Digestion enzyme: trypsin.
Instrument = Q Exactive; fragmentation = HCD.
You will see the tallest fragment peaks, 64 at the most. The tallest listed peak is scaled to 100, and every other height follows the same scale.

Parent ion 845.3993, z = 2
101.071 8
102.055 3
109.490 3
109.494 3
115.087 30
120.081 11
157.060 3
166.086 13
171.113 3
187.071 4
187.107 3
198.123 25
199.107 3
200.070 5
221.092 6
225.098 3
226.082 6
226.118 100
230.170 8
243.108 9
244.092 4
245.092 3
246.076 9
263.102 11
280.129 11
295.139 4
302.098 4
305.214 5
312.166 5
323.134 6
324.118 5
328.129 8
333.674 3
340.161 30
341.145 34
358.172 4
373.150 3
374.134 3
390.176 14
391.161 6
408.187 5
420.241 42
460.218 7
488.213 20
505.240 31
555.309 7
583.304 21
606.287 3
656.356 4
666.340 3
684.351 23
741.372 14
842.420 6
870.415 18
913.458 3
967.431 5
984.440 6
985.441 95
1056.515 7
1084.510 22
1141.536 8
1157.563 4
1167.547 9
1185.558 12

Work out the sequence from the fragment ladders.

The precursor sits at m/z 845.3993 with charge 2+, so the neutral mass is 1688.784 Da.

Reading the y ions from the C-terminus, with water plus a proton (19.018) as the start:
y1 166.086: +147.068 = F
y2 280.129: +114.043 = N
y3 408.187: +128.058 = Q
y4 505.240: +97.053 = P
y5 606.287: +101.047 = T
Subtracting the last y ion from MH+: 1083.50 = a gap that this step does not resolve

b ions read from the N-terminal end; the starting point is a proton (1.007):
b1 420.241: +419.234 = D with the terminal +304.21
b2 583.304: +163.063 = Y
b3 684.351: +101.047 = T
b4 741.372: +57.021 = G
b5 870.415: +129.043 = E
b6 985.441: +115.026 = D
b7 1084.510: +99.069 = V
b8 1185.558: +101.048 = T

The spectrum matches (tmtpro)-DYTGEDVTPQNF, whose calculated mass is 1688.785 Da.

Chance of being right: 0.99
Annotated peaks:
- 101.07: immonium Q
- 102.06: immonium E
- 120.08: immonium F
- 166.09: y1+
- 171.11: internal-TP-CO
- 187.07: internal-GE
- 198.12: internal-PQ-CO
- 199.11: internal-TP
- 226.12: internal-PQ
- 243.11: internal-QN
- 263.10: y2-NH3+
- 280.13: y2+
- 302.10: internal-GED
- 305.21: tag ion
- 340.16: internal-PQN
- 390.18: y3-H2O+
- 391.16: y3-NH3+
- 408.19: y3+
- 420.24: b1+
- 488.21: y4-NH3+
- 505.24: y4+
- 555.31: a2+
- 583.30: b2+
- 606.29: y5+
- 656.36: a3+
- 666.34: b3-H2O+
- 684.35: b3+
- 741.37: b4+
- 842.42: a5+
- 870.42: b5+
- 967.43: b6-H2O+
- 985.44: b6+
- 1056.52: a7+
- 1084.51: b7+
- 1157.56: a8+
- 1167.55: b8-H2O+
- 1185.56: b8+